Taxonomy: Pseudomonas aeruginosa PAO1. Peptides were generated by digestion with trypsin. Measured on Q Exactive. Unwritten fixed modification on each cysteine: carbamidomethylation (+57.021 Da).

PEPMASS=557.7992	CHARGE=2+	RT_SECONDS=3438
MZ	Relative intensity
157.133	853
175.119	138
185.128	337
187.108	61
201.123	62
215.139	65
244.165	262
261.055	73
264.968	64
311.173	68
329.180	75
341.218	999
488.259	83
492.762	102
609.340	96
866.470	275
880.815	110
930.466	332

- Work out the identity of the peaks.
  157.133 is a2+; 185.128 is b2+; 201.123 is internal IS; 244.165 is y2+; 311.173 is b4-H2O+; 329.180 is b4+; 341.218 is y3+; 609.340 is b7-H2O+; 866.470 is y9-CH4SO+; 930.466 is y9+

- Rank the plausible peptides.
    AISGINAM(ox)PPK [very high]